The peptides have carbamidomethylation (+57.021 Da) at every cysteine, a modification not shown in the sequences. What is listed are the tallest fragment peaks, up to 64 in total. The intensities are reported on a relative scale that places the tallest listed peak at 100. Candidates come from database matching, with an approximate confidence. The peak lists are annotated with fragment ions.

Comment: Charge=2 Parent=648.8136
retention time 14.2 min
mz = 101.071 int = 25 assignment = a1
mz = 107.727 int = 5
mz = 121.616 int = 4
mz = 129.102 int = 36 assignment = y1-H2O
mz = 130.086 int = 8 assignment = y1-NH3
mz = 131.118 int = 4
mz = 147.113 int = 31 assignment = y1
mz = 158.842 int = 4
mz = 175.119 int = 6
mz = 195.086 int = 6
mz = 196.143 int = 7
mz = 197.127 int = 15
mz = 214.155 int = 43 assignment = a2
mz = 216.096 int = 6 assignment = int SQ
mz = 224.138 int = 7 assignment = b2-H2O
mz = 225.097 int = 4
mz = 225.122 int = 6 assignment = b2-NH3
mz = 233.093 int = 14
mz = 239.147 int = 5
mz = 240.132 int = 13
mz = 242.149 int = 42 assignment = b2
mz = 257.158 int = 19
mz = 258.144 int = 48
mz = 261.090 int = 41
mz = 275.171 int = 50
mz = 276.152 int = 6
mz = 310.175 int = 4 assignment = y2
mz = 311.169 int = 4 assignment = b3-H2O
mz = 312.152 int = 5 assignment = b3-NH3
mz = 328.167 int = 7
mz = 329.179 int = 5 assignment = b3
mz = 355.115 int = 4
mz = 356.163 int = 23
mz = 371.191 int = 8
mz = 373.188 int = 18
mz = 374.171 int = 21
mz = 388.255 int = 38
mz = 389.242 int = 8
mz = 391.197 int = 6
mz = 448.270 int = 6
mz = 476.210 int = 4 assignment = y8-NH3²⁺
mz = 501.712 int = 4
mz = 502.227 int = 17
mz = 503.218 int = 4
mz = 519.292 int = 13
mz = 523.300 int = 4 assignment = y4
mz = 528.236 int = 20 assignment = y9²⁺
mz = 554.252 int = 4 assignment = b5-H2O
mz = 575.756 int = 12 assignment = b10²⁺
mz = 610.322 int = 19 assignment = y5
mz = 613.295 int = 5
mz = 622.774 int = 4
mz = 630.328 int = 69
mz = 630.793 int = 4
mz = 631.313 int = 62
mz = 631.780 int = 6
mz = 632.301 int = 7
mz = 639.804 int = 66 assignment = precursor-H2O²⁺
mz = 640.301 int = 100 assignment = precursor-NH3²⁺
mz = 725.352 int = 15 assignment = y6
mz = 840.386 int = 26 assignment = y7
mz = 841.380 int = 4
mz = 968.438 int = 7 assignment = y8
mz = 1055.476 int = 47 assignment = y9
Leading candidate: QLSQDDSGRYK - 99%
Chemical formula: C53H85N17O21; Precursor error: +1.6 ppm; Intensity explained: 48%; Source protein: Polymeric immunoglobulin receptor (PIGR, P01833); Protein's organism: Homo sapiens; Cleavage: one end was not made by the enzyme

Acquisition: Digest: trypsin.